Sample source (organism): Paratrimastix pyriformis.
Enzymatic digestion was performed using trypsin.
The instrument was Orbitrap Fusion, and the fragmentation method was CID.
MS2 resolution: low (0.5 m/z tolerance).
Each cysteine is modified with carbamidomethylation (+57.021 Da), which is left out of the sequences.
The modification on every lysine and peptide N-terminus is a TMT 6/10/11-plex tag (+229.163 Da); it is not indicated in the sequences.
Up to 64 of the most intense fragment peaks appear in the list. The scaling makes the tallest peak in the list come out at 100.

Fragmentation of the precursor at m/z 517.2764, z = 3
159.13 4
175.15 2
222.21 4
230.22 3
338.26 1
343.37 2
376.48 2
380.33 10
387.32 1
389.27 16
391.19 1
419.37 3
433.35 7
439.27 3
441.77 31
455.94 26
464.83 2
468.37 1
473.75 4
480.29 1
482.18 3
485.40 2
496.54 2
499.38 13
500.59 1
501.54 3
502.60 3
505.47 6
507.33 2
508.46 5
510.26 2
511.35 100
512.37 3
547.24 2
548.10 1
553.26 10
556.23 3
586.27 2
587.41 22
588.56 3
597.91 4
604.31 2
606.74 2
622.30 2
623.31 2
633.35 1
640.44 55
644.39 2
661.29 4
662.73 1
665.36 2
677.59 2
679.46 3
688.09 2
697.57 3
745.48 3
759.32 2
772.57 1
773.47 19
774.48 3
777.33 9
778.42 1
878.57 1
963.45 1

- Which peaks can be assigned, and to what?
  y1: 175.15
y3: 439.27
y4: 553.26
y5: 640.44
y6: 777.33
y6(2+): 389.27
y7: 963.45
y7(2+): 482.18
b3: 587.41
b4: 773.47
b5(2+): 455.94
b6(2+): 499.38
b7(2+): 556.23
y5-18: 622.30
y6-18(2+): 380.33
b8-18(2+): 597.91
b9-18(2+): 679.46
a4: 745.48
prec-18(3+): 511.35
immonium W: 159.13
b3 M+1: 588.56
b4 M+1: 774.48
y6 M+1: 778.42

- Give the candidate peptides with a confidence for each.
  ILMWHSNTYR
Estimated probability: 0.99

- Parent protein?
  Coatomer subunit beta' (PAPYR_10407, A0ABQ9YMM1), residues 238 to 247.

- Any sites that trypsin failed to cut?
  No missed sites.

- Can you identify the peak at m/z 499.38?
  It is b6(2+) at m/z 499.38: the first 6 residues (ILMWHS), charge 2+.

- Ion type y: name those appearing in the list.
  y1, y3, y4, y5, y6 and y7.